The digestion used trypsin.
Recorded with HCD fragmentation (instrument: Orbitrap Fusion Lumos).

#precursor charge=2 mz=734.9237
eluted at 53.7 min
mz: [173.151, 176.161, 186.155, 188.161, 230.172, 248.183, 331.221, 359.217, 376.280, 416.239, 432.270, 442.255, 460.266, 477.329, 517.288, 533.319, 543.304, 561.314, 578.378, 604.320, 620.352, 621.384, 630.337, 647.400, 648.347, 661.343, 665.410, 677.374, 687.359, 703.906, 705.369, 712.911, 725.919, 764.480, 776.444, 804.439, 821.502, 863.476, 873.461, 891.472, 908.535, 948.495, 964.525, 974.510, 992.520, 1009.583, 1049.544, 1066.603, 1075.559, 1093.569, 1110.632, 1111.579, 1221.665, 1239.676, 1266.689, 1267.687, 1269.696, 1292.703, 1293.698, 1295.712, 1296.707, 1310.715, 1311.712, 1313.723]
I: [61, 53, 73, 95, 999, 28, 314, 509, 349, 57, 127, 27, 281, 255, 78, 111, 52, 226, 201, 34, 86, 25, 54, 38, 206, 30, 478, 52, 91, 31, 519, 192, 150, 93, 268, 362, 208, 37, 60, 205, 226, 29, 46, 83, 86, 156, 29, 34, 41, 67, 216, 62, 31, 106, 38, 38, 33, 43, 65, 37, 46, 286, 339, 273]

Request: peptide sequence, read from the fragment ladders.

In neutral form, the 2+ precursor at m/z 734.9237 has a mass of 1467.833 Da.

For the y series, read from the C-terminus and start from water plus a proton (19.018):
y1 376.280: +357.262 = K(+229.16)
y2 477.329: +101.049 = T
y3 578.378: +101.049 = T
y4 665.410: +87.032 = S
y5 764.480: +99.070 = V
y6 821.502: +57.022 = G
y7 908.535: +87.033 = S
y8 1009.583: +101.048 = T
y9 1110.632: +101.049 = T
Whole peptide (MH+) minus the last y ion: 358.21 = E with the terminal +229.16

The b-ion series, read from the N-terminus, with a start of 1.007 (one proton):
b1 359.217: +358.210 = E with the terminal +229.16
b2 460.266: +101.049 = T
b3 561.314: +101.048 = T
b4 648.347: +87.033 = S
b5 705.369: +57.022 = G
b6 804.439: +99.070 = V
b7 891.472: +87.033 = S
b8 992.520: +101.048 = T
b9 1093.569: +101.049 = T
From the last b ion to the whole peptide (MH+, less water): 357.26 = K(+229.16)

(+229.16)-ETTSGVSTTK(+229.16) matches; calculated mass 1467.819 Da.

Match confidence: 99%
Fragment annotation:
ion	m/z
y1	376.280
y2	477.329
y3	578.378
y4	665.410
y5	764.480
y6	821.502
y7	908.535
y8	1009.583
y9	1110.632
b1	359.217
b2	460.266
b3	561.314
b4	648.347
b5	705.369
b6	804.439
b7	891.472
b8	992.520
b9	1093.569
y4-H2O	647.400
b2-H2O	442.255
b3-H2O	543.304
b4-H2O	630.337
b5-H2O	687.359
b7-H2O	873.461
b8-H2O	974.510
b9-H2O	1075.559
a1	331.221
a2	432.270
a3	533.319
a4	620.352
a5	677.374
a6	776.444
a7	863.476
a8	964.525
p-H2O++	725.919
tag ion	230.172